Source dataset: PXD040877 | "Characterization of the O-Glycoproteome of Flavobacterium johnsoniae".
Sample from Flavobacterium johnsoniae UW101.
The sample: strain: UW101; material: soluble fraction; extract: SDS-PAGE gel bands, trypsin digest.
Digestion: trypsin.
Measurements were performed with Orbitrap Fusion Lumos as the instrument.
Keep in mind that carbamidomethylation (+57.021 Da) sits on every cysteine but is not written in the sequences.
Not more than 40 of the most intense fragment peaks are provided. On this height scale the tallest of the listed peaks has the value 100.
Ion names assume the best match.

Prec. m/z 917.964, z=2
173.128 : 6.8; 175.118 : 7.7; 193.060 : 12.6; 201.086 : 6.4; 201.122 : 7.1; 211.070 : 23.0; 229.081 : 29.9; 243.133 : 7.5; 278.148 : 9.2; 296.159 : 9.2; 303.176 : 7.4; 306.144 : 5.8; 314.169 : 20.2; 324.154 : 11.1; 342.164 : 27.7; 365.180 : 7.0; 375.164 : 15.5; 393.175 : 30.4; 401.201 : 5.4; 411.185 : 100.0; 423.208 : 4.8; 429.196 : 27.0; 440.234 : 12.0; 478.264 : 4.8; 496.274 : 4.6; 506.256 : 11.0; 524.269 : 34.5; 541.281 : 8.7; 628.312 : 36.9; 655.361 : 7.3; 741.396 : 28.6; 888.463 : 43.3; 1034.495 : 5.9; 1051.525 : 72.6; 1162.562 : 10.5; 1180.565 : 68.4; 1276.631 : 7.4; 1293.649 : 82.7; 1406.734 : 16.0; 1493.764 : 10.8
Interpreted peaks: 175.118: y1, 303.176: y3, 440.234: y4, 541.281: y5, 628.312: y6, 741.396: y7, 888.463: y8, 1051.525: y9, 1180.565: y10, 1293.649: y11, 1406.734: y12, 1493.764: y13, 229.081: b2, 342.164: b3, 429.196: b4, 655.361: b6, 423.208: y4-NH3, 1034.495: y9-NH3, 1162.562: y10-H2O, 211.070: b2-H2O, 324.154: b3-H2O, 411.185: b4-H2O, 524.269: b5-H2O, 1276.631: b11-H2O, 201.086: a2, 314.169: a3, 401.201: a4, 173.128: internal LS-CO, 201.122: internal LS, 243.133: internal LE
Rank 1: (+42.01)-EGLSILEYFISTHGAR 85%; else other 15%
Modified residues: acetylation on the N-terminus
Intensity explained: 87%
Bonds covered: 13 of 15
Protein match: DNA-directed RNA polymerase subunit beta' (rpoC, A5FIJ4)
Taxon: Flavobacterium johnsoniae
Order taken from the database: E1-G2, G14-A15